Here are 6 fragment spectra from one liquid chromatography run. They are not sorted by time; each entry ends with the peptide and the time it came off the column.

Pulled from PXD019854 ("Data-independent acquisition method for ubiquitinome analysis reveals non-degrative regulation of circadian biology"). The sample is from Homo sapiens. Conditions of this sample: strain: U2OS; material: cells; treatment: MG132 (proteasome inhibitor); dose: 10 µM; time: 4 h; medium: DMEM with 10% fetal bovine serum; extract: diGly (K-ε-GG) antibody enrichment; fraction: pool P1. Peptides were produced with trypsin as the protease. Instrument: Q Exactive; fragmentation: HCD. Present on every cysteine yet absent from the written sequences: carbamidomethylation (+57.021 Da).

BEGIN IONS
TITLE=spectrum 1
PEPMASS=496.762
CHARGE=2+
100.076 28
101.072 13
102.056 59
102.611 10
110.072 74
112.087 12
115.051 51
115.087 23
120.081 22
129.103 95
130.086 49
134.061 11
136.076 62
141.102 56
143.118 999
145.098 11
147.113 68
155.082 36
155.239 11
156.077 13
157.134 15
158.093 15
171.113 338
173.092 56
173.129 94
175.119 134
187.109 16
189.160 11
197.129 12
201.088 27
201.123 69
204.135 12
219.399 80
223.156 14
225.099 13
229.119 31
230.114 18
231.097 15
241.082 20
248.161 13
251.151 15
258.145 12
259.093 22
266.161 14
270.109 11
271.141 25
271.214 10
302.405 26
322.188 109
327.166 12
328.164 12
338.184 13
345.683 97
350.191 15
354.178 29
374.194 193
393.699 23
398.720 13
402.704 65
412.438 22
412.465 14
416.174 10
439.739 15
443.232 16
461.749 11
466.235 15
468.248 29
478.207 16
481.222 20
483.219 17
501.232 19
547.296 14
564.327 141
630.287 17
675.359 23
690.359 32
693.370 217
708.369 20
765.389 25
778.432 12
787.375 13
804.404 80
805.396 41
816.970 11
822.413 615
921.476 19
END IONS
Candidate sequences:
* AVEEK(gg)FR (near certain)
Fragment annotation: 143.118 [a(2)], 822.413 [y(5)], 171.113 [b(2)], 693.370 [y(4)], 564.327 [y(3)], 175.119 [y(1)], 322.188 [y(2)], 804.404 [y(5)-H2O], 201.123 [internal-VE-CO], 402.704 [y(5)-H2O++], 102.056 [Imm-E], 229.119 [internal-VE], 675.359 [y(4)-H2O], 259.093 [internal-EE], 120.081 [Imm-F], 241.082 [internal-EE-H2O], 921.476 [y(6)], 501.232 [internal-EEK(gg)], 483.219 [internal-EEK(gg)-H2O], 231.097 [internal-EE-CO], 158.093 [y(1)-NH3], 547.296 [y(3)-NH3], 338.184 [y(4)-H2O++], 327.166 [b(5)-H2O++], 112.087 [Imm-R-NH3]
tR = 19.0 min

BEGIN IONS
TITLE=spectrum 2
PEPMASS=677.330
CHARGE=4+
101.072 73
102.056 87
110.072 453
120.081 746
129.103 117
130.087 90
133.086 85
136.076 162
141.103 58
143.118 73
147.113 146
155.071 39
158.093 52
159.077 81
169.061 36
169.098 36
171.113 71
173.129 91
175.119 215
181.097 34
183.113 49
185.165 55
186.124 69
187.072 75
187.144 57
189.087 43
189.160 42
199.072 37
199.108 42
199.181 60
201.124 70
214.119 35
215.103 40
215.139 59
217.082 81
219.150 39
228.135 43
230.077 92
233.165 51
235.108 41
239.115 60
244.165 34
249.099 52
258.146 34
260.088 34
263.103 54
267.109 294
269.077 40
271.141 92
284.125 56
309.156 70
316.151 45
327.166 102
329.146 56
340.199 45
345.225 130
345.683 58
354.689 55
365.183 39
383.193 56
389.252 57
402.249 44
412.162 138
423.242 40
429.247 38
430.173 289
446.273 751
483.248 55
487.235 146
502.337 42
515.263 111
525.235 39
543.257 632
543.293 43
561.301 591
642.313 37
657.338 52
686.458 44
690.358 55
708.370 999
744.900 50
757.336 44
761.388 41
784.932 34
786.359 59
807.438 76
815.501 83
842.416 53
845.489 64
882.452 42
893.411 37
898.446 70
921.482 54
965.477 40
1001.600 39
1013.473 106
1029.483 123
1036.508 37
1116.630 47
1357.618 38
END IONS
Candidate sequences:
* HEYLPK(gg)M(ox)PTQSEVDNVFDTGLR (near certain)
Fragment annotation: 708.370 [y(6)], 446.273 [y(4)], 120.081 [Imm-F], 543.257 [b(4)], 561.301 [y(5)], 110.072 [Imm-H], 267.109 [b(2)], 430.173 [b(3)], 175.119 [y(1)], 136.076 [Imm-Y], 487.235 [internal-PK(gg)M(ox)], 412.162 [b(3)-H2O], 345.225 [y(3)], 1029.483 [b(7)], 515.263 [a(4)], 327.166 [internal-PTQ], 230.077 [internal-DN], 102.056 [Imm-E], 217.082 [internal-SE], 159.077 [internal-TG], 807.438 [y(7)], 101.072 [Imm-Q], 143.118 [internal-GL-CO], 171.113 [internal-GL], 309.156 [internal-PTQ-H2O], 186.124 [internal-NV-CO], 239.115 [a(2)], 786.359 [b(12)++], 345.683 [y(6)-H2O++], 329.146 [internal-VDN], 354.689 [y(6)++], 690.358 [y(6)-H2O], 921.482 [y(8)], 263.103 [internal-FD], 158.093 [y(1)-NH3], 249.099 [b(2)-H2O], 340.199 [internal-PK(gg)], 316.151 [internal-SEV], 543.293 [y(5)-H2O], 189.087 [internal-SE-CO], 882.452 [b(6)], 199.108 [internal-PT], 235.108 [internal-FD-CO], 215.103 [internal-VD], 429.247 [y(4)-NH3], 893.411 [b(14)++], 199.072 [internal-SE-H2O], 1036.508 [y(9)], 642.313 [internal-PTQSEV], 214.119 [internal-NV], 181.097 [internal-PT-H2O]
tR = 72.4 min

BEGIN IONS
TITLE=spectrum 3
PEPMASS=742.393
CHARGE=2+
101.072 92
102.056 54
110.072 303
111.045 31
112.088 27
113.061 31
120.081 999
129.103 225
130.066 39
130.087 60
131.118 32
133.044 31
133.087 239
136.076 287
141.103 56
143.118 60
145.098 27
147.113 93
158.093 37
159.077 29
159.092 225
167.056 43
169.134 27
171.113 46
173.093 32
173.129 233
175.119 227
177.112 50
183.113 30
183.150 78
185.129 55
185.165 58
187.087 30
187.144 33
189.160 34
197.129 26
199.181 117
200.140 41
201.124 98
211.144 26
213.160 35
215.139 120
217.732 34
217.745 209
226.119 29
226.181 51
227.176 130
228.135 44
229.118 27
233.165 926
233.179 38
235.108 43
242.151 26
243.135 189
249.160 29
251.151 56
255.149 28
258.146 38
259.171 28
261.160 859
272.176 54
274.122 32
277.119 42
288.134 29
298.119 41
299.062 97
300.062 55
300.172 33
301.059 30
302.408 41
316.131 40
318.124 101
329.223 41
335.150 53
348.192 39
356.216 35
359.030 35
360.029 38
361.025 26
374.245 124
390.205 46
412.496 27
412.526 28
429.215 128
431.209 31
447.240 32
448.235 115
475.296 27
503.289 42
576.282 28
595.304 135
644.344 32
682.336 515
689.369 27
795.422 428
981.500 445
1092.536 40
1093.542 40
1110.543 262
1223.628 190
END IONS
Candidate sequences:
* FLLEWLSFLCR (near certain)
Fragment annotation: 120.081 [Imm-F], 233.165 [a(2)], 261.160 [b(2)], 682.336 [y(5)], 981.500 [y(7)], 795.422 [y(6)], 1110.543 [y(8)], 173.129 [internal-LS-CO], 175.119 [y(1)], 159.092 [Imm-W], 1223.628 [y(9)], 243.135 [internal-LE], 595.304 [y(4)], 227.176 [internal-LL], 429.215 [internal-LEW], 374.245 [b(3)], 215.139 [internal-LE-CO], 199.181 [internal-LL-CO], 448.235 [y(3)], 318.124 [y(2)-NH3], 201.124 [internal-LS], 102.056 [Imm-E], 272.176 [internal-WL-CO], 335.150 [y(2)], 235.108 [internal-SF], 503.289 [b(4)], 298.119 [internal-EW-H2O], 1093.542 [y(8)-H2O isotope], 1092.536 [y(8)-H2O], 316.131 [internal-EW], 348.192 [internal-LSF], 158.093 [y(1)-NH3], 356.216 [internal-LLE], 300.172 [internal-WL], 274.122 [internal-LC], 431.209 [y(3)-NH3], 133.044 [Imm-C(cam)], 183.113 [internal-LS-H2O], 288.134 [internal-EW-CO], 689.369 [b(5)], 475.296 [a(4)], 112.088 [Imm-R-NH3]
tR = 110.6 min

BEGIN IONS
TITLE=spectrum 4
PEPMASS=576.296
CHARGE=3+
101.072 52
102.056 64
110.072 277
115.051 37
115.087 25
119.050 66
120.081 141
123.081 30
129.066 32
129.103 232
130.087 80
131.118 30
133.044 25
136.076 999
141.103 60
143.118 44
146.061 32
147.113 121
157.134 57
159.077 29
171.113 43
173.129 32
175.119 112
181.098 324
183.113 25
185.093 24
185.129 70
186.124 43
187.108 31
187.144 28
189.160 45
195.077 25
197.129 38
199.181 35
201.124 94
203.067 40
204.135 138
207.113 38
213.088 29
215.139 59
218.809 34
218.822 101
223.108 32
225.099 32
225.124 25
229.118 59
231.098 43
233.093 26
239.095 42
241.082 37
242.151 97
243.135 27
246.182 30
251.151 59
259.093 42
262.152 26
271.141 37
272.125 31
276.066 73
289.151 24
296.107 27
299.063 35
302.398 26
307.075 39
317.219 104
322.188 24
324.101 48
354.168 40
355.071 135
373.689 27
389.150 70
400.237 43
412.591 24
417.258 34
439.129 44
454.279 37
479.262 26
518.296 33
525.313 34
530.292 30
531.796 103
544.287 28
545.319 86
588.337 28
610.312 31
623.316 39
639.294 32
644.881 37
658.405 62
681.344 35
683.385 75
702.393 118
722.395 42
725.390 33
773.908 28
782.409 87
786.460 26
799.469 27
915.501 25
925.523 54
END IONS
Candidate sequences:
* YCDLLHK(gg)SAAHLGK (near certain)
Fragment annotation: 136.076 [Imm-Y], 110.072 [Imm-H], 129.103 [y(1)-H2O], 204.135 [y(2)], 147.113 [y(1)], 702.393 [y(12)++], 317.219 [y(3)], 531.796 [y(9)++], 782.409 [y(13)++], 130.087 [y(1)-NH3], 683.385 [y(7)], 389.150 [internal-CDL], 925.523 [y(8)], 324.101 [b(2)], 439.129 [b(3)], 186.124 [y(2)-H2O], 454.279 [y(4)], 644.881 [y(11)++], 525.313 [y(5)], 187.108 [y(2)-NH3], 588.337 [y(10)++], 296.107 [a(2)], 479.262 [internal-DLLH], 133.044 [Imm-C(cam)], 322.188 [internal-AHL]
tR = 47.0 min

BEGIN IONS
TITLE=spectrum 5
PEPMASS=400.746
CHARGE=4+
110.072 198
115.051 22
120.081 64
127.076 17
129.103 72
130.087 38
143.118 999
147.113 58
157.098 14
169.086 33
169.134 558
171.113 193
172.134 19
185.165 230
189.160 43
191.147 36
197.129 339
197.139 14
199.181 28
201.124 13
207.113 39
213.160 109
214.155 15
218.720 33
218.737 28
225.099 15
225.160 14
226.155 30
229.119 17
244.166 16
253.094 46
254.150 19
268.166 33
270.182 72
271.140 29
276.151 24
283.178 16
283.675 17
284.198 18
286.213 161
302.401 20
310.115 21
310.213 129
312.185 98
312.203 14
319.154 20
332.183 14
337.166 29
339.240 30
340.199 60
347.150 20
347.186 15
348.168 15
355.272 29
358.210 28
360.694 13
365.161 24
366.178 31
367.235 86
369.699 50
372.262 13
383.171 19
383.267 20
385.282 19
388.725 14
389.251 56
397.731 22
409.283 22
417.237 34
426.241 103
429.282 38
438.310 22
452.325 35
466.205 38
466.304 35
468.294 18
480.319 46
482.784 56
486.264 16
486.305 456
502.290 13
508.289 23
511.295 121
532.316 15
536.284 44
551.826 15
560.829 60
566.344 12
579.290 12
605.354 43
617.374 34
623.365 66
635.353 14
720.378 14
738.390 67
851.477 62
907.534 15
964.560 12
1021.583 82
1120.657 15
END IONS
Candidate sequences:
* GIPVLVGLLDHPK(gg)K (near certain)
Fragment annotation: 143.118 [a(2)], 169.134 [internal-PV-CO], 486.305 [y(3)], 197.129 [internal-PV], 185.165 [internal-VL-CO], 110.072 [Imm-H], 171.113 [b(2)], 310.213 [internal-IPV], 511.295 [y(8)++], 213.160 [internal-VL], 426.241 [y(6)++], 312.185 [y(4)++], 367.235 [b(4)], 1021.583 [y(8)], 270.182 [internal-LVG], 129.103 [y(1)-H2O], 738.390 [y(5)], 623.365 [y(4)], 851.477 [y(6)], 340.199 [internal-PK(gg)], 560.829 [y(9)++], 147.113 [y(1)], 482.784 [y(7)++], 389.251 [y(2)], 369.699 [y(5)++], 480.319 [b(5)], 253.094 [internal-DH], 605.354 [y(4)-H2O], 130.087 [y(1)-NH3], 466.304 [internal-PVLVG], 452.325 [a(5)], 617.374 [y(10)++], 417.237 [y(6)-H2O++], 268.166 [b(3)], 366.178 [internal-LDH], 339.240 [a(4)], 409.283 [internal-PVLV], 383.267 [internal-LVGL], 468.294 [y(3)-H2O], 284.198 [internal-GLL], 229.119 [internal-LD], 551.826 [y(9)-H2O++], 225.099 [internal-DH-CO], 1120.657 [y(9)], 157.098 [internal-VG], 312.203 [internal-PK(gg)-CO], 720.378 [y(5)-H2O], 502.290 [y(8)-H2O++], 201.124 [internal-LD-CO], 360.694 [y(5)-H2O++], 964.560 [y(7)]
tR = 77.6 min

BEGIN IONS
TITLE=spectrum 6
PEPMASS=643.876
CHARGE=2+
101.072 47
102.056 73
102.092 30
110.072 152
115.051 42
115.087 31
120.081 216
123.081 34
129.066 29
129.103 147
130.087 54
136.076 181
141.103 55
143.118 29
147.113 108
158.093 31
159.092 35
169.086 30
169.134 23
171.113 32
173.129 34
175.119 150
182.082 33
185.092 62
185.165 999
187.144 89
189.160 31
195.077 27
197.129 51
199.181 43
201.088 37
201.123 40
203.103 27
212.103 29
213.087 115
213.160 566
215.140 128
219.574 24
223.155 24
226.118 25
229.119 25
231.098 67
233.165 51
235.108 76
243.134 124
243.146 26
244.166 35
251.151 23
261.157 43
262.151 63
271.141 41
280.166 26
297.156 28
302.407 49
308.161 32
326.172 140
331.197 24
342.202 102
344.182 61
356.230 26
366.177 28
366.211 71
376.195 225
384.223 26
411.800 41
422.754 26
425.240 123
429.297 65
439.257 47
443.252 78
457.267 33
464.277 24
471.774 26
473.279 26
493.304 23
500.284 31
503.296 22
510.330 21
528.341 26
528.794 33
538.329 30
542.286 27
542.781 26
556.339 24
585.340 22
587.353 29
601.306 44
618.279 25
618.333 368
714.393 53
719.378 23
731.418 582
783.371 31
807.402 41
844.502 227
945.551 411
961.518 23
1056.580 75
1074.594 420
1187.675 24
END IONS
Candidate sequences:
* VLETILK(gg)NSR (near certain)
Fragment annotation: 185.165 [a(2)], 731.418 [y(5)], 213.160 [b(2)], 1074.594 [y(8)], 945.551 [y(7)], 618.333 [y(4)], 844.502 [y(6)], 376.195 [y(3)], 175.119 [y(1)], 326.172 [internal-LET-H2O], 215.140 [internal-TI], 243.134 [internal-LE], 425.240 [b(4)-H2O], 213.087 [internal-ET-H2O], 342.202 [b(3)], 187.144 [internal-TI-CO], 443.252 [b(4)], 1056.580 [y(8)-H2O], 102.056 [Imm-E], 366.211 [y(5)++], 231.098 [internal-ET], 262.151 [y(2)], 344.182 [internal-LET], 714.393 [y(5)-NH3], 197.129 [internal-TI-H2O], 601.306 [y(4)-NH3], 528.794 [y(8)-H2O++], 457.267 [internal-LETI], 158.093 [y(1)-NH3], 538.329 [b(5)-H2O], 203.103 [internal-ET-CO], 356.230 [internal-LK(gg)], 422.754 [y(6)++], 473.279 [y(7)++], 528.341 [a(5)], 1187.675 [y(9)], 464.277 [y(7)-H2O++], 556.339 [b(5)], 585.340 [y(9)-H2O++]
tR = 48.5 min